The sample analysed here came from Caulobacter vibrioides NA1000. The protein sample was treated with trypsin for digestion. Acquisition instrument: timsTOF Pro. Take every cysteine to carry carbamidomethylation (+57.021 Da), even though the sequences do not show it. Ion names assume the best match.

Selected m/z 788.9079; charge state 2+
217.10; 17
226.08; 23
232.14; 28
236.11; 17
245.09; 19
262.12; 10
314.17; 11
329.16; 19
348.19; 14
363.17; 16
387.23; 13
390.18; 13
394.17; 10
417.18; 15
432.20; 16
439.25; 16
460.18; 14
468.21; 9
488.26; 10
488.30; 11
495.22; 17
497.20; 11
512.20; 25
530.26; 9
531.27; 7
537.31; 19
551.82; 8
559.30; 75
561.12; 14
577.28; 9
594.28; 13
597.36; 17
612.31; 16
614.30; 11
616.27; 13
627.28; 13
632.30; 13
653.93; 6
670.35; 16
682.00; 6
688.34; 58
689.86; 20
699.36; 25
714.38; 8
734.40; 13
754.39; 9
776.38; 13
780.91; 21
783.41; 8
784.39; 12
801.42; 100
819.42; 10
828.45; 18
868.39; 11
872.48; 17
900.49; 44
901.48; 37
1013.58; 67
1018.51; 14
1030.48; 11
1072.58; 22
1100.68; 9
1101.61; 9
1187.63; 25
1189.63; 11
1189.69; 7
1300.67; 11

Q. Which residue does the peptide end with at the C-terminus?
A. R, that is, arginine.

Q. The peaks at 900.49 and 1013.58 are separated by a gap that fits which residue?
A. The gap amounts to 113.09; the matching residue is leucine or isoleucine (L/I) at residue mass 113.08.

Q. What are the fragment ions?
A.
| m/z | ion |
|---|---|
| 232.14 | y2 |
| 488.26 | y5 |
| 559.30 | y6 |
| 688.34 | y7 |
| 801.42 | y8 |
| 900.49 | y9 |
| 1013.58 | y10 |
| 1187.63 | y12 |
| 262.12 | b2 |
| 390.18 | b3 |
| 1018.51 | b9 |
| 329.16 | y3-NH3 |
| 783.41 | y8-H2O |
| 784.39 | y8-NH3 |
| 245.09 | b2-NH3 |
| 460.18 | b4-NH3 |

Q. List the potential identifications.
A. {"FNQSSLVIEAAANGR": 0.99}

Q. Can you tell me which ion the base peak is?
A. The identity of the m/z 801.42 peak is y8: the last 8 residues (IEAAANGR), charge 1+.